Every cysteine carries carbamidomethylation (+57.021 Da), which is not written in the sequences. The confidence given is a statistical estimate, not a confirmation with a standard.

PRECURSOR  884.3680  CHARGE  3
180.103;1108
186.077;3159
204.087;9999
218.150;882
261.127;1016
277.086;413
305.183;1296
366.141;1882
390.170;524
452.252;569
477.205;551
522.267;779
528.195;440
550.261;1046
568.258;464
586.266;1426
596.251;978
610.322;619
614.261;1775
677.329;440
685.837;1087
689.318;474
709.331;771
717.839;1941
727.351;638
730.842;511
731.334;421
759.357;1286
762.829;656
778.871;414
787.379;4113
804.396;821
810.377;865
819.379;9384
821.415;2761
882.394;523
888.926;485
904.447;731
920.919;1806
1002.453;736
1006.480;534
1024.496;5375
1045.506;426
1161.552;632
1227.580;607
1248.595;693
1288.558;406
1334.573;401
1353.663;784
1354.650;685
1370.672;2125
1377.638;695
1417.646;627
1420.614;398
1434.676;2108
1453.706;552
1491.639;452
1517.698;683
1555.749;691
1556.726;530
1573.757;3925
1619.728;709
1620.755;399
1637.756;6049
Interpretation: IM(ox)ESHPN(HexNAc2Hex5)GTFSAK
ID confidence: 0.90
Modified residues: oxidation on M2 and an N-glycan of composition HexNAc2Hex5 on N7
Elemental formula: C107H171N19O56S
Monoisotopic mass: 2650.0838 Da
Intensity explained: 58%
Bond coverage: 9 of 12
Measured neutral mass: 2650.082 Da
Matched peaks:
186.077: HexNAc-H2O oxonium
204.087: HexNAc oxonium
218.150: y(2)
261.127: b(2)
277.086: internal-M(ox)E
305.183: y(3)
366.141: HexHexNAc oxonium
390.170: b(3)
452.252: y(4)
477.205: b(4)
528.195: Hex2HexNAc oxonium
550.261: b(5)-CH4SO
586.266: a(5)
596.251: b(5)-H2O
610.322: y(6)
614.261: b(5)
717.839: Y0^2+
804.396: y(8)-NH3
819.379: Y1^2+
821.415: y(8)
920.919: Y2^2+
1045.506: y(10)
1288.558: b(12)
1434.676: Y0
1637.756: Y1

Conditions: Enzymatic digestion was performed using trypsin. Tandem mass spectra were obtained on Q Exactive by means of HCD fragmentation.